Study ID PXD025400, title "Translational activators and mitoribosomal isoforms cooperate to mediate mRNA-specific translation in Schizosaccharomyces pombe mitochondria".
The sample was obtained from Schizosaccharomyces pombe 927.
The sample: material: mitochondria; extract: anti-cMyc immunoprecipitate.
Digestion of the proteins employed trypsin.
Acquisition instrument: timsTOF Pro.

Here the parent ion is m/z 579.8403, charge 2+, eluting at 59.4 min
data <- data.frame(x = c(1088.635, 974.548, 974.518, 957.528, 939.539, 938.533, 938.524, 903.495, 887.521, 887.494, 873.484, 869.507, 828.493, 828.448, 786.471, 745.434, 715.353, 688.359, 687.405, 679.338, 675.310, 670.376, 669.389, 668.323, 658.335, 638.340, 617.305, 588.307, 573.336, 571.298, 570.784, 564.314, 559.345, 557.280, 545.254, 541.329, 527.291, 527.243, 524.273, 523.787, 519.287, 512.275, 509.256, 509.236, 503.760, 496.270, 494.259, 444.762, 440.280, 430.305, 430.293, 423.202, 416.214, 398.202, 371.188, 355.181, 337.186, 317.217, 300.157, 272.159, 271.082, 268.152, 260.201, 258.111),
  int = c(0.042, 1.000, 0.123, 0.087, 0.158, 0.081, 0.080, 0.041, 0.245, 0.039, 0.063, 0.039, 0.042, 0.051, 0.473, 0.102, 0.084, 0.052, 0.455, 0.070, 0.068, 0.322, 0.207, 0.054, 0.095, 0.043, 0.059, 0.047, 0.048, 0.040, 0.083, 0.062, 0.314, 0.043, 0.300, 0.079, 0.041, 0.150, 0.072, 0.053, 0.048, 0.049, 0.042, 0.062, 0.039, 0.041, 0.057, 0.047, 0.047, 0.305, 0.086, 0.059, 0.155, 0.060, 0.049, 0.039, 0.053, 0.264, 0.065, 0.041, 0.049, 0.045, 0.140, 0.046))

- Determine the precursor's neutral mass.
  1157.666 Da, obtained as 2 × (m/z − 1.00728).

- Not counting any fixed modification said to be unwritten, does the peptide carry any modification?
  The answer is no.

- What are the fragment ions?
  974.55 (y9), 786.47 (y7), 687.41 (y6), 670.38 (y6-NH3), 559.35 (y5), 430.31 (y4), 317.22 (y3), 887.52 (y8), 669.39 (y6-H2O), 416.21 (int. STVQ), 260.20 (y2), 957.53 (y9-NH3), 541.33 (y5-H2O), 300.16 (int. EIG), 258.11 (int. QE), 272.16 (b3), 869.51 (y8-H2O)

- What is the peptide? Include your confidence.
  #1 AISTVQEIGLK, probability 99%

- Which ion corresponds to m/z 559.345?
  The peak at m/z 559.345 is the ion y5, which here means the last 5 residues (EIGLK), charge 1+.

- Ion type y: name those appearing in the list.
  y2, y3, y4, y5, y6, y7, y8 and y9.